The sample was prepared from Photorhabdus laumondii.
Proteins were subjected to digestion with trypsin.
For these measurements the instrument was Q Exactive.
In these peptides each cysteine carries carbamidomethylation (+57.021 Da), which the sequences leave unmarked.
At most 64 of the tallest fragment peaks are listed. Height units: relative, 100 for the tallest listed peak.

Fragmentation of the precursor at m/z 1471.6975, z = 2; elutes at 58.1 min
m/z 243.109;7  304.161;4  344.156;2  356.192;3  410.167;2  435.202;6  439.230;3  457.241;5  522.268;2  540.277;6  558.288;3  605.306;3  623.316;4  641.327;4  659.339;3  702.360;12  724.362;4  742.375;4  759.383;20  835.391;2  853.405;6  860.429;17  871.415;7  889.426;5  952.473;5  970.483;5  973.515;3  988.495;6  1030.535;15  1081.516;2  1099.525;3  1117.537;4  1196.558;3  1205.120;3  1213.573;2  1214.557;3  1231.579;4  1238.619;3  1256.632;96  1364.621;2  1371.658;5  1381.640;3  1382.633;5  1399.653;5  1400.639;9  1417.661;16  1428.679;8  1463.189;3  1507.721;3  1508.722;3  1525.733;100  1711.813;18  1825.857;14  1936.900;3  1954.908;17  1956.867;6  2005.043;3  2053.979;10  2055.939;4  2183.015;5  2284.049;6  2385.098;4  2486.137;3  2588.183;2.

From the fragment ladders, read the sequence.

The neutral mass is 2941.380 Da for the 2+ precursor at m/z 1471.6975.

The y-ion series, read from the C-terminus, with a start of 19.018 (water plus a proton):
y2 304.161: +285.143 = a gap (could be E + R, or V + W, in either order)
y3 435.202: +131.041 = M
y5 605.306: +170.104 = a gap (could be A + V, or G + L/I, in either order)
y6 702.360: +97.054 = P
y7 759.383: +57.023 = G
y8 860.429: +101.046 = T
y9 973.515: +113.086 = L/I
y10 1030.535: +57.020 = G
y12 1256.632: +226.097 = a gap (could be E + P, in either order)
y13 1371.658: +115.026 = D
y14 1428.679: +57.021 = G
y15 1525.733: +97.054 = P
y16 1711.813: +186.080 = W
y17 1825.857: +114.044 = N
y18 1954.908: +129.051 = E
y19 2053.979: +99.071 = V
y20 2183.015: +129.036 = E
y21 2284.049: +101.034 = T
y22 2385.098: +101.049 = T
y23 2486.137: +101.039 = T
Between the last y ion and the whole peptide (MH+): 456.25 = a gap (residues unknown)

b ions read from the N-terminal end; the starting point is a proton (1.007):
b? 243.109: +242.102 = a gap (could be N + Q, in either order)
b? 356.192: +113.083 = L/I
b? 457.241: +101.049 = T
b? 558.288: +101.047 = T
b? 659.339: +101.051 = T
b? 889.426: +230.087 = a gap (could be E + T, in either order)
b? 988.495: +99.069 = V
b? 1117.537: +129.042 = E
b? 1231.579: +114.042 = N
b? 1417.661: +186.082 = W

Result: [242.102 Da]LTTTTEVENWPGD[226.097 Da]GLTGP[170.104 Da]M[285.143 Da], incomplete where a mass is shown. Read L as L or I.

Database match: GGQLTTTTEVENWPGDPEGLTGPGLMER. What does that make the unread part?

The gap of 242.102 is GGQ, calculated 242.102.
The gap of 226.097 is PE, calculated 226.095.
The gap of 170.104 is GL, calculated 170.106.
The gap of 285.143 is ER, calculated 285.144.
Calculated mass 2941.376 Da; observed 2941.380 Da.

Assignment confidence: high
Peak labels: 1525.733: y15, 1256.632: y12, 759.383: y7, 1711.813: y16, 860.429: y8, 1954.908: y18, 1417.661: b13, 1030.535: y10, 1825.857: y17, 702.360: y6, 2053.979: y19, 1400.639: b13-NH3, 1428.679: y14, 243.109: b3, 871.415: b9-H2O, 540.277: b6-H2O, 2284.049: y21, 435.202: y3, 988.495: b10, 457.241: b5, 970.483: b10-H2O, 2183.015: y20, 1399.653: b13-H2O, 1371.658: y13, 889.426: b9, 2385.098: y22, 742.375: b8-H2O, 641.327: b7-H2O, 1117.537: b11, 1231.579: b12, 304.161: y2, 973.515: y9, 1238.619: y12-H2O, 439.230: b5-H2O, 1508.722: y15-H2O isotope, 2486.137: y23, 356.192: b4, 558.288: b6, 1507.721: y15-H2O, 605.306: y5, 1463.189: p-NH3^2+, 1099.525: b11-H2O, 659.339: b7, 1214.557: b12-NH3, 1936.900: y18-H2O, 1213.573: b12-H2O